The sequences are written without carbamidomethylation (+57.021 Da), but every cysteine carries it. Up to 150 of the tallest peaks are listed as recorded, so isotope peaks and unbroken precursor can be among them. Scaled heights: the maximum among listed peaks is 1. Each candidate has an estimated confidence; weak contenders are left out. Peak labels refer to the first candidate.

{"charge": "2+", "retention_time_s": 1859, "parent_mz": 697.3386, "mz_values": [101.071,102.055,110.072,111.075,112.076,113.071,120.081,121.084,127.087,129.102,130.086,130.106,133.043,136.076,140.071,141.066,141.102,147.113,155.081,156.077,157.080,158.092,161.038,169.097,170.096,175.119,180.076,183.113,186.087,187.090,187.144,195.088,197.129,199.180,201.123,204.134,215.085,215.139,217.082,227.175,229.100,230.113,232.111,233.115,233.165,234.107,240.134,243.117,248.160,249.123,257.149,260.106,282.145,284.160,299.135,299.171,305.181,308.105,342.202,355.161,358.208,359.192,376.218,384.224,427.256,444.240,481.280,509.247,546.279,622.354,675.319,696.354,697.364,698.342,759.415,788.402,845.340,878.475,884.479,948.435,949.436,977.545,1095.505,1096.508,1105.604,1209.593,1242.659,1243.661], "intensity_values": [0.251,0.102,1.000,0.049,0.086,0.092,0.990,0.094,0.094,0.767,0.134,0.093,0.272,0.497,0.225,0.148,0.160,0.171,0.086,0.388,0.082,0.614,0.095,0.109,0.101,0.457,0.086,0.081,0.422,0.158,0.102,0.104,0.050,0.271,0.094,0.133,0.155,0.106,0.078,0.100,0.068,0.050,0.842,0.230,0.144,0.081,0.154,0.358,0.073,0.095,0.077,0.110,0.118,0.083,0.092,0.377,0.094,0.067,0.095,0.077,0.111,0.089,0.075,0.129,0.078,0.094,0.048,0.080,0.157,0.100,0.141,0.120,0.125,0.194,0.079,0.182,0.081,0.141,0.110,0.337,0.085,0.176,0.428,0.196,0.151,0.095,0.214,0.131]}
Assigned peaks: 175.119 -> y1 +R; 546.279 -> y4 +NAW; 675.319 -> y5 +E; 788.402 -> y6 +L; 948.435 -> y7 +C; 1095.505 -> y8 +F; 186.087 -> b2 +NA; 299.171 -> b3 +L; 282.145 -> b3-NH3; 158.092 -> a2; 102.055 -> immonium E; 120.081 -> immonium F; 133.043 -> immonium C(cam); 121.084 -> immonium F M+1; 949.436 -> y7 M+1; 1096.508 -> y8 M+1
Shortlist:
* NALFCLENAWR: 99%
PTMs: only the fixed ones | Calculated mass: 1392.6609 Da | Explained intensity: 30% | Bonds covered: 7 of 10 | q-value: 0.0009 | Stretches of unproven order: N1-A2, N8-W10

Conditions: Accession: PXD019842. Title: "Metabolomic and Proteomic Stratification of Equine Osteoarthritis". Species of origin: Equus caballus. Experimental condition: material: synovial fluid; extract: ProteoMiner depleted. enzyme=trypsin. Recorded on Q Exactive.